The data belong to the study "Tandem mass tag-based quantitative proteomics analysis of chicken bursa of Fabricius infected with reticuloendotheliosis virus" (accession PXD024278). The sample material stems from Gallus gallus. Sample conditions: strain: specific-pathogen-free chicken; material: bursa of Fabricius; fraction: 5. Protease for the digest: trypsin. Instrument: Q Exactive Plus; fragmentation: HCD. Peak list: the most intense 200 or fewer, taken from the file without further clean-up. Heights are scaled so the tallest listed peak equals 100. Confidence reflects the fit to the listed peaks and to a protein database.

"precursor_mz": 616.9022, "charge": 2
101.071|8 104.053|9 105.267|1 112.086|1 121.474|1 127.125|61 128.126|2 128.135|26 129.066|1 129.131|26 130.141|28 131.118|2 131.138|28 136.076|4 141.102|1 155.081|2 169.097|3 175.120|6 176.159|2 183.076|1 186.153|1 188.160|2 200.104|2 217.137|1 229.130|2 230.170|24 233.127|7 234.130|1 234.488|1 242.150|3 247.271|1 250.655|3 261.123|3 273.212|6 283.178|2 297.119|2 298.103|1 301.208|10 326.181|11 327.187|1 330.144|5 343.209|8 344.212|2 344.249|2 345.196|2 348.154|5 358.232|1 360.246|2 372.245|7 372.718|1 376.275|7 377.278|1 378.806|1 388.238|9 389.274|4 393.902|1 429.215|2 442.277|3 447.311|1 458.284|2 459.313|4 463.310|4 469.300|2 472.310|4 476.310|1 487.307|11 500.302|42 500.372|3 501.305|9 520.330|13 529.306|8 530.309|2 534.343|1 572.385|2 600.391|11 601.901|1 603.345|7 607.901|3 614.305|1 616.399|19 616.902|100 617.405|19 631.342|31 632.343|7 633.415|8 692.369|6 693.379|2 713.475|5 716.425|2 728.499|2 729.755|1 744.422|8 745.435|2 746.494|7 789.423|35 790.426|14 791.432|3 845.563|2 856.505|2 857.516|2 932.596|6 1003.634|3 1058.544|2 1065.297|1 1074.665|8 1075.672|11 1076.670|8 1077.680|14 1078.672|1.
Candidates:
1. [+229.1629]-ASVLLGSK[+229.1629] - 0.99
Mods: a TMT 6/10/11-plex tag on the N-terminus and a TMT 6/10/11-plex tag on K8; Elemental formula: C50[13C]8H103N11[15N]2O15; Share of listed intensity explained: 52%; Bond coverage: 7 of 7; Observed mass: 1231.790 Da
Fragment matches:
ion	m/z
reporter	127.125
reporter	128.126
reporter	128.135
reporter	129.131
reporter	130.141
reporter	131.138
intact tag	230.170
a1+	273.212
b1+	301.208
a2+	360.246
y1+	376.275
y1+ isotope	377.278
b2+	388.238
y7-NH3++	458.284
a3+	459.313
y2+	463.310
b3-H2O+	469.300
b3+	487.307
y3+	520.330
b4+	600.391
precursor-H2O++	607.901
precursor++	616.902
precursor++ isotope	617.405
y4+	633.415
b5+	713.475
y5+	746.494
y6+	845.563
b7+	857.516
y7+	932.596